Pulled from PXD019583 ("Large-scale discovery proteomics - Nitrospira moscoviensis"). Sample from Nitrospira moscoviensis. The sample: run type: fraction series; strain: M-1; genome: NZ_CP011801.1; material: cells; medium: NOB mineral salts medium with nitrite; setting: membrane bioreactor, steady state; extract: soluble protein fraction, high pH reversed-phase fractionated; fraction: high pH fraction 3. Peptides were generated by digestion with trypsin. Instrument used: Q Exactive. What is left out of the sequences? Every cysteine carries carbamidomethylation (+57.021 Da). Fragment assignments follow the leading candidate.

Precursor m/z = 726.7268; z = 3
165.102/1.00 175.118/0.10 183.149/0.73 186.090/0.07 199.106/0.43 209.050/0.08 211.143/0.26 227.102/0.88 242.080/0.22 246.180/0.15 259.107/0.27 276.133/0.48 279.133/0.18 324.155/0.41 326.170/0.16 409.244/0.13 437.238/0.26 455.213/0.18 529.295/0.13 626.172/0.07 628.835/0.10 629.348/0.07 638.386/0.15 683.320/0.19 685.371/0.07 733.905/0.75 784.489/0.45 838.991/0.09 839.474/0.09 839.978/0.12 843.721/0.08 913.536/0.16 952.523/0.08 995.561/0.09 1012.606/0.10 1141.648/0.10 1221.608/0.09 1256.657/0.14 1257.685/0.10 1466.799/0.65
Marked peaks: 246.18 y2, 784.49 y7, 913.54 y8, 1012.61 y9, 1141.65 y10, 1256.66 y11, 628.84 y11^2, 685.37 y12^2, 1466.80 y13, 733.91 y13^2, 838.99 y15^2, 276.13 b2, 995.56 y9-NH3, 259.11 b2-NH3, 324.16 internal PEP, 326.17 internal PLD, 437.24 internal PEPI, 455.21 internal PLDE, 638.39 internal PAKEIV, 683.32 internal PLDEVE
Peptide: FQPEPIPLDEVEPAKEIVK
Probability: 99%
Calculated mass: 2177.1620 Da
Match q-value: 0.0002
From protein: Glutamate synthase [NADPH] large chain (gltB, A0A0K2GHL8)
Measured neutral mass: 2177.159 Da
Stretches of unproven order: F1-Q2, P3-E4, P5-I6, P13-I17, V18-K19